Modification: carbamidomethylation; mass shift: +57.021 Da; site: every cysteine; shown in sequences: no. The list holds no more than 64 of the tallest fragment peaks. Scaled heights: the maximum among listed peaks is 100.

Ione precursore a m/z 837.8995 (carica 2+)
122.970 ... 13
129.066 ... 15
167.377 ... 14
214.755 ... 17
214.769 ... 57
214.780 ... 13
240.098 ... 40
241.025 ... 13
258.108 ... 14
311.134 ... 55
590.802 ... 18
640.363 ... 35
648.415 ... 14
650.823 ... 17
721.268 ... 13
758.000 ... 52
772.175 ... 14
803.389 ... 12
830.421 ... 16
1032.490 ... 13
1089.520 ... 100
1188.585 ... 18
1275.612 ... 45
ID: EQAASVGTQVEEAAER
Match confidence: 0.90
Other contenders: none
Molecular formula: C67H111N21O29
Monoisotopic mass: 1673.7857 Da
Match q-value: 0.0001
Protein: E3 ubiquitin-protein ligase TRIM56 (Trim56, Q80VI1)
Protein's organism: Mus musculus
Precursor neutral mass: 1673.784 Da
Ion assignments:
803.389,y(7)
1032.490,y(9)
1089.520,y(10)
1188.585,y(11)
1275.612,y(12)
258.108,b(2)
240.098,b(2)-H2O
311.134,b(3)-H2O

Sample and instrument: Biological source: Mus musculus. Recorded for this sample: strain: mHippoE-2; material: hippocampal cell line lysate; extract: RNA pulldown, streptavidin-agarose, biotin elution. The proteins underwent trypsin digestion. The mass spectrometer used for acquisition was Q Exactive HF.